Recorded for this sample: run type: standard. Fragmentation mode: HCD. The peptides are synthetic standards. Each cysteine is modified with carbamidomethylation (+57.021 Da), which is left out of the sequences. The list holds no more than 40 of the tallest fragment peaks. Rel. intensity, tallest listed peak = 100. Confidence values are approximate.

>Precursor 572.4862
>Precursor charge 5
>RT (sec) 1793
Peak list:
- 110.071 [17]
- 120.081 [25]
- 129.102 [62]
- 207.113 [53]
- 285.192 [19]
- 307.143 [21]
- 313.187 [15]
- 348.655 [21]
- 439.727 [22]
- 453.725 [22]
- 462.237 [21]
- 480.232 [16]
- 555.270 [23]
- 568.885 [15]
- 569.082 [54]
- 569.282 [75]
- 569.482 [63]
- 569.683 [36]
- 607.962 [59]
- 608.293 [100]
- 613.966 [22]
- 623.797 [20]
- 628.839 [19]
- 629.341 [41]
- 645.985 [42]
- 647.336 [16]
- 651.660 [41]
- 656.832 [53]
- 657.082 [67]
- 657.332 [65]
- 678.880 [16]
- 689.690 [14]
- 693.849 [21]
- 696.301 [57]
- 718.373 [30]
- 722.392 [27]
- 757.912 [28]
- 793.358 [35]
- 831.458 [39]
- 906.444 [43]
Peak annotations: 307.143: y2, 696.301: y5, 348.655: y5²⁺, 462.237: y7²⁺, 555.270: y9²⁺, 623.797: y10²⁺, 613.966: y15³⁺, 651.660: y16³⁺, 793.358: b7, 906.444: b8, 453.725: b8²⁺, 645.985: b17³⁺, 129.102: y1-H2O, 207.113: a2, 568.885: precursor-H2O⁵⁺, 569.082: precursor-NH3⁵⁺, 110.071: imm(H), 120.081: imm(F), 569.282: precursor-NH3⁵⁺ 13C, 569.482: precursor-NH3⁵⁺ 13C2, 569.683: precursor-NH3⁵⁺ 13C3
Leading candidate: SFNRSSNLIQHQSIHADVKPYECK (strong, 90%)
Error: +0.6 ppm
Bonds covered: 8 of 23
Measured neutral mass: 2857.395 Da
Order not fixed by the main ion series: S1-N7, Q10-I14, A16-D17, V18-K19, P20-E22, C23-K24